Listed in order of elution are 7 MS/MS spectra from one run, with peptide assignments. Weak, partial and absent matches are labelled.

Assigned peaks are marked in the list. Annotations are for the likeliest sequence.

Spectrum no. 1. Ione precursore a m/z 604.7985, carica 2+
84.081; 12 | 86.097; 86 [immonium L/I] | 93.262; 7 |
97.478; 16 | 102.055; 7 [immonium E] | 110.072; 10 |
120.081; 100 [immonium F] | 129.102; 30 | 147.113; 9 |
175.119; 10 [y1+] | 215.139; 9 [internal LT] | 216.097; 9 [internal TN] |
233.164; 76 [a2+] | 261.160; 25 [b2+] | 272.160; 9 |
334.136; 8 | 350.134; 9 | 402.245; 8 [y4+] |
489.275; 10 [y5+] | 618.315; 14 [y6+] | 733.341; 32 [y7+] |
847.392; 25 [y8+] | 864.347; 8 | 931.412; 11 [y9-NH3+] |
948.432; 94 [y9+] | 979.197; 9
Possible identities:
  FLTNDESGGLR	confident
Modifications: none | Bonds covered: 7 of 10 | Precursor neutral mass: 1207.582 Da

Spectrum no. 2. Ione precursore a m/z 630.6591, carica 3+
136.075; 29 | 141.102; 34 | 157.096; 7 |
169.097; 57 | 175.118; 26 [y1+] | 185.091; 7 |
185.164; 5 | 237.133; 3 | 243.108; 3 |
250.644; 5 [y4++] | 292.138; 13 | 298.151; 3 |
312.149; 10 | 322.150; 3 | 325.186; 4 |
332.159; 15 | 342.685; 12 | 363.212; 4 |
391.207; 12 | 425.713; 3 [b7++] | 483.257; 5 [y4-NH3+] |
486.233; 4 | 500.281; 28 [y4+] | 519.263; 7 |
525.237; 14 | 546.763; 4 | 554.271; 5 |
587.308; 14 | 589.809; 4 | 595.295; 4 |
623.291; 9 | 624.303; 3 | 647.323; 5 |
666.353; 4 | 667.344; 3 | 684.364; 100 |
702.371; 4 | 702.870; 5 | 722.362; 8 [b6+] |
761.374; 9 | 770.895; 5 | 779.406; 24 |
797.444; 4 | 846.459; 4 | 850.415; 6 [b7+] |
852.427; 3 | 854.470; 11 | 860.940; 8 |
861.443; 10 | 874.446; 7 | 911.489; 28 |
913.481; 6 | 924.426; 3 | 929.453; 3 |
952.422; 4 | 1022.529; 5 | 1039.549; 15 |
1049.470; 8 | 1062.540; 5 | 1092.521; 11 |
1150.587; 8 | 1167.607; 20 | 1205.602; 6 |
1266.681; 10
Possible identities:
  QHQVQTQQQRQIPDR	possible
Precursor neutral mass: 1888.955 Da

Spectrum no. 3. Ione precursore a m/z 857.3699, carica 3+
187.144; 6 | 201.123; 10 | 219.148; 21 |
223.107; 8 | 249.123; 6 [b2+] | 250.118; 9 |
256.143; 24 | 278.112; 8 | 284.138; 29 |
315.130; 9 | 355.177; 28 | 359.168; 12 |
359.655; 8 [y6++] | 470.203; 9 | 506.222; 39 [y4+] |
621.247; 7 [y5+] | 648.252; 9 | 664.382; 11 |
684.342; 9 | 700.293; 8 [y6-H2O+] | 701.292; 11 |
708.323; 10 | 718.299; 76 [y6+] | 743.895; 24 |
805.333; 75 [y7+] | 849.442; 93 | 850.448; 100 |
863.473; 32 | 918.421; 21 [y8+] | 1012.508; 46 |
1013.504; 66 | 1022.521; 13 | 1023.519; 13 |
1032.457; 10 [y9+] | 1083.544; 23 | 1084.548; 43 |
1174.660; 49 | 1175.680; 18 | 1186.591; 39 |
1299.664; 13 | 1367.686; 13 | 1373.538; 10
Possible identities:
  FTDSTNPFNYTSYNLSPDSEDR	probable
Modifications: none | Bonds covered: 7 of 21 | Precursor neutral mass: 2569.088 Da

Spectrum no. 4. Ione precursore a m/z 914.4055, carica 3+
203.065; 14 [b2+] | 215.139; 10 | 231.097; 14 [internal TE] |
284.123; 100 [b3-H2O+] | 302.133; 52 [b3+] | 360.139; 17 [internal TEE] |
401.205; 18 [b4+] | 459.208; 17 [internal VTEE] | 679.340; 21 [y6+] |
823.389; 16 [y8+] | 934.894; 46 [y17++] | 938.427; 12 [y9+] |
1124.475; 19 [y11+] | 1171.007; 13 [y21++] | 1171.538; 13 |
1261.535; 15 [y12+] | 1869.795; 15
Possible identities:
  DSVVTEEIPMTFMHGEDGSPSGYQK	probable
Modifications: none | Bonds covered: 9 of 24 | Precursor neutral mass: 2740.195 Da

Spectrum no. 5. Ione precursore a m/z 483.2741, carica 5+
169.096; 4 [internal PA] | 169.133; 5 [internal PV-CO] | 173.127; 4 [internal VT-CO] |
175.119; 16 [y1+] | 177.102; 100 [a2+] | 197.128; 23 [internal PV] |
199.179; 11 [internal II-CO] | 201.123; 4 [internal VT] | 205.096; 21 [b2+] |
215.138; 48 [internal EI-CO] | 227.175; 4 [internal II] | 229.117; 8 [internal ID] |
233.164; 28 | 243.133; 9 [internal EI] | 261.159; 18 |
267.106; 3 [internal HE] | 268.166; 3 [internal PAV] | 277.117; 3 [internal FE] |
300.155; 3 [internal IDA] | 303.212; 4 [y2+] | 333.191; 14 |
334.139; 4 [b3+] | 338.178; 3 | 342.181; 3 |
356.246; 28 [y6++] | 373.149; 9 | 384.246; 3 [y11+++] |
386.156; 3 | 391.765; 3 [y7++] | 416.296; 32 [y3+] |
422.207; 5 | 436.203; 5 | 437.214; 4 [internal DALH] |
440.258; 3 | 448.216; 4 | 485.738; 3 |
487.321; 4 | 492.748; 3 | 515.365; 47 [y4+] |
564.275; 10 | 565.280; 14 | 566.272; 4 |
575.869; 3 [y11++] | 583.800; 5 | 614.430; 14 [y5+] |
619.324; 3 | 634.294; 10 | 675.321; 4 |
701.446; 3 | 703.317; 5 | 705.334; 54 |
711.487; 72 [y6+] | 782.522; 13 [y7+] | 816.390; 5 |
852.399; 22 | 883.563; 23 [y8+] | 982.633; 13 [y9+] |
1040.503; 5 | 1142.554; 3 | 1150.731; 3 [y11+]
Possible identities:
  GFEIIDALHEHPAVTAPVVLKR	confident
Modifications: none | Bonds covered: 12 of 21 | Precursor neutral mass: 2411.334 Da

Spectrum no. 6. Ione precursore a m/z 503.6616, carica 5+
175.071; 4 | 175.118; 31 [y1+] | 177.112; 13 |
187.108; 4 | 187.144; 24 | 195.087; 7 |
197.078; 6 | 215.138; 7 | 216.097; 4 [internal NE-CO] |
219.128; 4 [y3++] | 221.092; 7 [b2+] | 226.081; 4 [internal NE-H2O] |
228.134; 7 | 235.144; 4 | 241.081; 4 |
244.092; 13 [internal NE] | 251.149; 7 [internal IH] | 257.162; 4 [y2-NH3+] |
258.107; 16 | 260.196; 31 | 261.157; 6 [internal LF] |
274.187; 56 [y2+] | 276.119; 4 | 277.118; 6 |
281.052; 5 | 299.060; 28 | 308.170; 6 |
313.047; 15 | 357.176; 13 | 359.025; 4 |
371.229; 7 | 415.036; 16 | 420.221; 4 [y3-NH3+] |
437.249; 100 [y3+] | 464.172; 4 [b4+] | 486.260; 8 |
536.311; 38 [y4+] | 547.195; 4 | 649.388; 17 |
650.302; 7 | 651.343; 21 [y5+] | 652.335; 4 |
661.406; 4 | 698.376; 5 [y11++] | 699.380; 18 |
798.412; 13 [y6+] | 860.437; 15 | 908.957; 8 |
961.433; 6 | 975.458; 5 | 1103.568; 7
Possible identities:
  YGNEEALVKDPIHHLFDVYVR	probable
Modifications: none | Bonds covered: 9 of 20 | Precursor neutral mass: 2513.272 Da

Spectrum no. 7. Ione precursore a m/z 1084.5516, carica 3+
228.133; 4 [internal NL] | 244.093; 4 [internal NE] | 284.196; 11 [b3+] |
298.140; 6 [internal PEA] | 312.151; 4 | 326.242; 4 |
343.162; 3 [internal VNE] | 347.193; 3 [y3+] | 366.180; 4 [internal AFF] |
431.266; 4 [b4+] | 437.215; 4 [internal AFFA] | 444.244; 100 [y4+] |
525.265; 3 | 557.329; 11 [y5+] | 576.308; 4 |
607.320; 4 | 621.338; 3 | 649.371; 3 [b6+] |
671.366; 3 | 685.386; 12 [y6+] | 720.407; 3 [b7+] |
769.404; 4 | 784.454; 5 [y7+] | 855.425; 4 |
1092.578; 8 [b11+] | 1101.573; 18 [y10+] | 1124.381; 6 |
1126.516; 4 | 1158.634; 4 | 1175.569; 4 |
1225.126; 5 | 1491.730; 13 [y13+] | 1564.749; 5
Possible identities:
  VLAFFAASDGIVNENLVENFSTEVQIPEAK	probable
Modifications: none | Bonds covered: 12 of 29 | Precursor neutral mass: 3250.633 Da

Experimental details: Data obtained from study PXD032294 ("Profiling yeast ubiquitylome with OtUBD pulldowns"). The biological source of the sample is Saccharomyces cerevisiae. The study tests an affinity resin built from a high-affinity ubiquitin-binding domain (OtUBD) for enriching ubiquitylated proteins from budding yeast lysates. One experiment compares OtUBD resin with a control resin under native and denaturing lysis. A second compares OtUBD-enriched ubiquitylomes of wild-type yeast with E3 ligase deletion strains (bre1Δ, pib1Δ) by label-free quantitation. The sample: material: whole cell lysate, affinity pulldown eluate; medium: YPD; time: mid-exponential phase. The proteins underwent trypsin digestion. What were the spectra measured on? Q Exactive.